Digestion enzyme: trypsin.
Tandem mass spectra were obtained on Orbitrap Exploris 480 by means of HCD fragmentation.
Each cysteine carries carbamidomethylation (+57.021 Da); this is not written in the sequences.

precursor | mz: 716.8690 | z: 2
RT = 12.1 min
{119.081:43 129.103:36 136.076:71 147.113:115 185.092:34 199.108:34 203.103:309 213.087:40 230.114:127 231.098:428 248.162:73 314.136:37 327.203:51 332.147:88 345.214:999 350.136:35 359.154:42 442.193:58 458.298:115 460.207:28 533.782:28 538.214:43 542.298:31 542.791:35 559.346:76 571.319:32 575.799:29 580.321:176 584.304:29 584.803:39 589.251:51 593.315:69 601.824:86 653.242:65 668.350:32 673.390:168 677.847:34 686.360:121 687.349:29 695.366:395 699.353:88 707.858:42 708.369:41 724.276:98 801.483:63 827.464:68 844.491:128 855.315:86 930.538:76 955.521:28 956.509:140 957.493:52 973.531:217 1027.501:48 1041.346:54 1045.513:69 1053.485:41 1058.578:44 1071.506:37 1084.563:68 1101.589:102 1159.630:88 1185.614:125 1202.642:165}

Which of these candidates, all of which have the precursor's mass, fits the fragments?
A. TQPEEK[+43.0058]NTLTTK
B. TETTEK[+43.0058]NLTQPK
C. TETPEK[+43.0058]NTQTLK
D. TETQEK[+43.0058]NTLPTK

D, that is, TETQEK[+43.0058]NTLPTK.

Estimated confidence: 0.90
Fragment matches:
ion	m/z
y1 +K	147.113
y2 +T	248.162
y3 +P	345.214
y4 +L	458.298
y5 +T	559.346
y6 +N	673.390
y7 +K[+43.0058]	844.491
y8 +E	973.531
y9 +Q	1101.589
y10 +T	1202.642
y10++	601.824
b2 +TE	231.098
b3 +T	332.147
b4 +Q	460.207
b5 +E	589.251
y1-H2O	129.103
y3-H2O	327.203
y7-NH3	827.464
y8-H2O	955.521
y8-NH3	956.509
y9-NH3	1084.563
y9-H2O++	542.298
y9-NH3++	542.791
y10-NH3	1185.614
y10-NH3++	593.315
b2-H2O	213.087
b3-H2O	314.136
b4-H2O	442.193
b9-NH3	1071.506
a2	203.103
parent-H2O++	707.858
internal-PT	199.108
internal-TQ	230.114
internal-ETQ	359.154